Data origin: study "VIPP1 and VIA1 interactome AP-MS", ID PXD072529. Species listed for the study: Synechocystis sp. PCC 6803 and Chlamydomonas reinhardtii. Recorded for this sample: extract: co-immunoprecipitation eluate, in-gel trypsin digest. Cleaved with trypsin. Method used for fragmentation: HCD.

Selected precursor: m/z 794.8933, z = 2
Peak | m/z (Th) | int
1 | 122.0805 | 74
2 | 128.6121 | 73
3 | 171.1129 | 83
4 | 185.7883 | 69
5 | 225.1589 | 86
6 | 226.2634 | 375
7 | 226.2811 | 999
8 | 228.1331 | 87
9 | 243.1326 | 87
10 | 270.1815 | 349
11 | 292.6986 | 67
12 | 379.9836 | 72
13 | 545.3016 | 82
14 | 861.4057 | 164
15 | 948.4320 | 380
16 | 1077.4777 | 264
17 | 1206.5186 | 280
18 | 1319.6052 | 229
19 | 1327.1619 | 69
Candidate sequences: {"GLVLEESSNDAEAVR": 0.99}
Mods: none
Chemical formula: C65H109N19O27
Mass error: -1.2 ppm
Share of listed intensity explained: 49%
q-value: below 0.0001
Protein match: Uncharacterized protein (CHLRE_02g097650v5, A8I274)
Organism: Chlamydomonas reinhardtii
Observed mass: 1587.772 Da
Residues whose order the peaks leave open: G1-L2, S8-D10, A11-R15
Fragment assignments:
* 545.3016 = y5
* 861.4057 = y8
* 948.4320 = y9
* 1077.4777 = y10
* 1206.5186 = y11
* 1319.6052 = y12
* 171.1129 = b2
* 270.1815 = b3
* 243.1326 = int(LE)